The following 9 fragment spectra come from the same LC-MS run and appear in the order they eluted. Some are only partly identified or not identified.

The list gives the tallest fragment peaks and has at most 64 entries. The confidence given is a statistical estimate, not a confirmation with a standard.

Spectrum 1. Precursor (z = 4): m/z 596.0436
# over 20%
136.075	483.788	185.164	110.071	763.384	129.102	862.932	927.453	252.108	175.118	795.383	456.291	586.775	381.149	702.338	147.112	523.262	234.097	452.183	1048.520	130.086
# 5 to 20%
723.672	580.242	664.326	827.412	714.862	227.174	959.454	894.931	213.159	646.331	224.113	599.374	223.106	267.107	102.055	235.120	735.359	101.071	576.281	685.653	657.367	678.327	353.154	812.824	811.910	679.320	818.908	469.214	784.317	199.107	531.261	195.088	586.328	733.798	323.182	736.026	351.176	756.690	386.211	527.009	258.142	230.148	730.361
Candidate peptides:
- IVGGHEAQPHSRPYM[Oxidation]ASLQMR, probability 70%
- IVGGHEAQPHSRPYMASLQM[Oxidation]R, probability 20%
Too few site-determining ions to place the modification firmly.
Identified fragments (first sequence):
101.071: imm. Q
102.055: imm. E
110.071: imm. H
136.075: imm. Y
175.118: y1
185.164: a2
213.159: b2
252.108: int(GGH)
351.176: int(VGGH)
381.149: int(GGHE)
646.331: b7-H2O
678.327: y11^2+
685.653: y17^3+
723.672: y19^3+
756.690: y20^3+
763.384: y13-CH4SO^2+
795.383: y13^2+
862.932: y15-CH4SO^2+
894.931: y15^2+
927.453: y16-CH4SO^2+
959.454: y16^2+
1048.520: y9-CH4SO

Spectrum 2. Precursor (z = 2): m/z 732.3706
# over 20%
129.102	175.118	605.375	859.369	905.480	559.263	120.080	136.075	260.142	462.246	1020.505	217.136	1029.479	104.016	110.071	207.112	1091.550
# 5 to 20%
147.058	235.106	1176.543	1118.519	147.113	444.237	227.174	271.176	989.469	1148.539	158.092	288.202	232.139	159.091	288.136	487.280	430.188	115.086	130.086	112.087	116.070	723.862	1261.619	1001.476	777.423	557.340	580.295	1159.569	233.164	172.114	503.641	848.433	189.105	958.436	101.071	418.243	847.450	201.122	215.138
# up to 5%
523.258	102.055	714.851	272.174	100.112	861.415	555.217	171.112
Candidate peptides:
- C[Propionamide]LRDGAGDVAFIR, probability 70%
Identified fragments:
112.087: imm. R-NH3
120.080: imm. F
147.058: a1
158.092: y1-NH3
171.112: int(VA)
175.118: y1
260.142: a2
271.176: y2-NH3
288.136: b2
288.202: y2
418.243: y3-NH3
430.188: b8^2+
444.237: b3
559.263: b4
580.295: y11-NH3^2+
605.375: y5
723.862: parent-NH3^2+
777.423: y7
859.369: b8
905.480: y9
958.436: b9
1001.476: a10
1020.505: y10
1029.479: b10
1148.539: a11
1176.543: b11

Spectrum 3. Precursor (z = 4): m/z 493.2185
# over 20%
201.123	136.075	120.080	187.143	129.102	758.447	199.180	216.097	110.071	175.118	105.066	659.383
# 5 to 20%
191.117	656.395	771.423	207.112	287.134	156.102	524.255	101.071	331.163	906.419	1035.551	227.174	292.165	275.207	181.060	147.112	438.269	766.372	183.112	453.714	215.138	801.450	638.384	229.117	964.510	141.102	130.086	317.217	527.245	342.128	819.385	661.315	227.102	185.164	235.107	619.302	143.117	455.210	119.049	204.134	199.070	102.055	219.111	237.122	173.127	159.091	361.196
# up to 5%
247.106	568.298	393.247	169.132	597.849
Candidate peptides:
- SDNHGATYAFSGTHYWR, probability 90%
Intensity explained: 28%
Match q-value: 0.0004
Termini: one end was not made by the enzyme
Residues whose order the peaks leave open: S1-A9, G12-T13
Identified fragments:
110.071: imm. H
120.080: imm. F
136.075: imm. Y
159.091: imm. W
175.118: y1
331.163: y4^2+
361.196: y2
453.714: y7^2+
524.255: y3
527.245: y8^2+
661.315: y4
819.385: y6
906.419: y7

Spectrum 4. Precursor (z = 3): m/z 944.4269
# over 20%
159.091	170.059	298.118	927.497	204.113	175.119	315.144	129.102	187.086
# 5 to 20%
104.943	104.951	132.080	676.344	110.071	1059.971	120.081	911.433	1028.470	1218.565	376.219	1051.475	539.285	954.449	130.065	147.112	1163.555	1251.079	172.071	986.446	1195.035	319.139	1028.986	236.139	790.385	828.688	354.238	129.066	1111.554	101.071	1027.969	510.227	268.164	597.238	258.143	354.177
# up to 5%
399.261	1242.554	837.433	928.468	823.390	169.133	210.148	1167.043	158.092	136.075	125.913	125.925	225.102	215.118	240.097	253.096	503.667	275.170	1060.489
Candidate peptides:
- WQQGNVFSC[Propionamide]SVM[Oxidation]HEALHNHYTQK, probability 65%
Identified fragments:
101.071: imm. Q
110.071: imm. H
120.081: imm. F
129.102: y1-H2O
136.075: imm. Y
147.112: y1
159.091: imm. W
258.143: y2-NH3
275.170: y2
298.118: b2-NH3
315.144: b2
376.219: y3
539.285: y4
597.238: b5-NH3
676.344: y5
790.385: y6
986.446: y16^2+
1027.969: y17-CH4SO^2+
1028.470: y17-CH4SO^2+ isotope
1051.475: y17-NH3^2+
1059.971: y17^2+
1111.554: y9
1195.035: y20^2+

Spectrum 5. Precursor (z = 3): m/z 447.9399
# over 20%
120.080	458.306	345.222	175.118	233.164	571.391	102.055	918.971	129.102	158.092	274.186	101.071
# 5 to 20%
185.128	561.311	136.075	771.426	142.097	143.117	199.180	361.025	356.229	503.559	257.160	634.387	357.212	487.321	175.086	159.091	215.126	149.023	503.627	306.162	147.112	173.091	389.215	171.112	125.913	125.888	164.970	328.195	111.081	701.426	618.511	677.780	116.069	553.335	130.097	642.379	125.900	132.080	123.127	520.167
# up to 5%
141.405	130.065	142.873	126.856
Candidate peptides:
- KLDITAEILAVR, probability 99%
Intensity explained: 42%
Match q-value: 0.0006
Termini: one end was not made by the enzyme
Residues whose order the peaks leave open: K1-D3, I4-A6
Identified fragments:
102.055: imm. E
158.092: y1-NH3
175.118: y1
257.160: y2-NH3
274.186: y2
328.195: y3-NH3
345.222: y3
357.212: b3
458.306: y4
553.335: b5-H2O
571.391: y5
642.379: b6
771.426: b7

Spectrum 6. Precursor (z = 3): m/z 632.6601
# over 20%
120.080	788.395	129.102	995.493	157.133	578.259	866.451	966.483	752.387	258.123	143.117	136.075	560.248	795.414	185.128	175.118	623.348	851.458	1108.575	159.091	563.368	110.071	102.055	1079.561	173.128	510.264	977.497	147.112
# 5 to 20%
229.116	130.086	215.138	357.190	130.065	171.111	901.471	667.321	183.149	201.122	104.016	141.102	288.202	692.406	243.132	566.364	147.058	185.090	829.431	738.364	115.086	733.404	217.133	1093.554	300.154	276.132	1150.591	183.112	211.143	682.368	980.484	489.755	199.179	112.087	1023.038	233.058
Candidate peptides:
- KC[Propionamide]STSPLLEACEFLRK, probability 70%
Identified fragments:
102.055: imm. E
112.087: imm. R-NH3
120.080: imm. F
129.102: y1-H2O
130.086: y1-NH3
147.112: y1
560.248: b5-H2O
563.368: y4
578.259: b5
692.406: y5
788.395: b7
795.414: y6
866.451: y7
901.471: b8
995.493: y8
1108.575: y9

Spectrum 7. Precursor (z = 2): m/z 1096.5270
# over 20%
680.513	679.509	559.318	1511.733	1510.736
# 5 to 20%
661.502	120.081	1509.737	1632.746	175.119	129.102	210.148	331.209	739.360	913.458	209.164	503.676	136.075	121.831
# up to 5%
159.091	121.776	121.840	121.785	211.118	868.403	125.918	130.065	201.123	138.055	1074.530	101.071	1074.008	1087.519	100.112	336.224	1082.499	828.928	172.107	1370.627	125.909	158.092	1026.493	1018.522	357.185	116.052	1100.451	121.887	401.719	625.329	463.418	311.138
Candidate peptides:
- AREQTFGGVNYFFDVEVGR via the M+1 peak, probability 80%
Identified fragments:
101.071: imm. Q
120.081: imm. F
136.075: imm. Y
158.092: y1-NH3
175.119: y1
211.118: b2-NH3
331.209: y3
357.185: b3
559.318: y5
1087.519: parent-NH3^2+
1370.627: b12
1632.746: b14

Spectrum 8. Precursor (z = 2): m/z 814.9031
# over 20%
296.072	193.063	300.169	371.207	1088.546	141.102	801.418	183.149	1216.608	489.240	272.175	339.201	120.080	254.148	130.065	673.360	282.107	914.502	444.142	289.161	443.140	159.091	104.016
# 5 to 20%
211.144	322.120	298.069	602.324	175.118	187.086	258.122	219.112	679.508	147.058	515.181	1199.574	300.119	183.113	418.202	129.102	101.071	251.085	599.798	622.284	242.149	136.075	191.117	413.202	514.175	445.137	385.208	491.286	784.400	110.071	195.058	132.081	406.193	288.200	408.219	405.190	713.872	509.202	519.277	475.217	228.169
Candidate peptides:
- DSPIQC[Propionamide]IQAIAENR, probability 90%
Intensity explained: 29%
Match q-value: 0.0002
Residues whose order the peaks leave open: D1-S2
Identified fragments:
101.071: imm. Q
175.118: y1
282.107: b3-H2O
289.161: y2
300.119: b3
339.201: int(PIQ)
385.208: a4
413.202: b4
418.202: y3
489.240: y4
599.798: y10-H2O^2+
602.324: y5
673.360: y6
713.872: y12^2+
801.418: y7
914.502: y8
1088.546: y9
1199.574: y10-NH3
1216.608: y10

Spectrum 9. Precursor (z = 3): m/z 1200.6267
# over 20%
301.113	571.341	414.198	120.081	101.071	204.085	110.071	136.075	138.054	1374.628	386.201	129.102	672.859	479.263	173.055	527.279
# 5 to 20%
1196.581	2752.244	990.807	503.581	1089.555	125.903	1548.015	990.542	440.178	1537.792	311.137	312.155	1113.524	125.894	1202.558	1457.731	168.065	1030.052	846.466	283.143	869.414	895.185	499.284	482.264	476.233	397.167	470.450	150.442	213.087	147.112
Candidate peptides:
- GDQLILNLNNISSDRIQLMNSGIGWFQPDVLK via the M+1 peak, probability 80%
- GDQLILNLNNISSDRIQLMN[Deamidated]SGIGWFQPDVLK, probability 5%
Either deamidation, or the instrument picked a heavier isotope.
Identified fragments (first sequence):
101.071: imm. Q
120.081: imm. F
129.102: y1-H2O
147.112: y1
173.055: b2
301.113: b3
312.155: int(PDV)
386.201: a4
397.167: b4-NH3
414.198: b4
499.284: a5
527.279: b5
571.341: y5
846.466: y7

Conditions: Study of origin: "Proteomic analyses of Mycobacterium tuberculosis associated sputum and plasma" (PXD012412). The study covers Mycobacterium tuberculosis and Homo sapiens. Proteomic survey of sputum and blood plasma from people with active tuberculosis, latent tuberculosis and healthy individuals, aiming to find biomarkers that distinguish infection outcomes. Conditions of this sample: extract: FASP tryptic digest. Peptides were produced with trypsin as the protease. Instrument and fragmentation method: Q Exactive, HCD.